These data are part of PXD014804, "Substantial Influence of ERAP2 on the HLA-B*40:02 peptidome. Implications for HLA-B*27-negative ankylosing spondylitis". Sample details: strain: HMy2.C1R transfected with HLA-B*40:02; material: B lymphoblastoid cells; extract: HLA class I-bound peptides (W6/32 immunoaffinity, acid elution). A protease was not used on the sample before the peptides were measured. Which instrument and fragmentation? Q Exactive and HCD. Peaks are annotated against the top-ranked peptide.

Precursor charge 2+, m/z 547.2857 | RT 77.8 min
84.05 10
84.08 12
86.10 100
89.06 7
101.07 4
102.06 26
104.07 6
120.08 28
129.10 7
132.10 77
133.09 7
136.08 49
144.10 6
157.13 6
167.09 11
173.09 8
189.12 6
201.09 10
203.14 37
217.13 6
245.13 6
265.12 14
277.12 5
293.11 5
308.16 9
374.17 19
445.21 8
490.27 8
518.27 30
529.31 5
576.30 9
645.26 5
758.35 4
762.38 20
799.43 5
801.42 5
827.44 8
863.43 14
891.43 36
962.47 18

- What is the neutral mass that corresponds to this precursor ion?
  1092.557 Da, i.e. (m/z − 1.00728) × 2.

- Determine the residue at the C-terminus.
  Leucine or isoleucine [L/I].

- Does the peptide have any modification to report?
  Modified: yes (oxidation on M3).

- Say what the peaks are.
  84.05: imm. E-H2O | 84.08: imm. K-NH3 | 86.10: imm. L/I | 102.06: imm. E | 120.08: imm. F | 132.10: y1 | 173.09: internal EA-CO | 201.09: internal EA | 203.14: y2 | 217.13: internal PF-CO | 245.13: internal PF | 277.12: internal FE | 308.16: b5²⁺ | 374.17: internal PFE | 445.21: internal PFEA | 490.27: a4 | 518.27: b4 | 576.30: y5 | 762.38: b6 | 827.44: b7-CH4SO | 891.43: b7 | 962.47: b8

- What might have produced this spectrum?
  {"KEM(ox)IPFEAL": "98%"}

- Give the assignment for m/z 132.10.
  The signal at m/z 132.10 is annotated y1: the last residue (L), charge 1+.

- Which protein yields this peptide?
  Transmembrane protein 170A (TMEM170A, Q8WVE7), residues 114 to 122.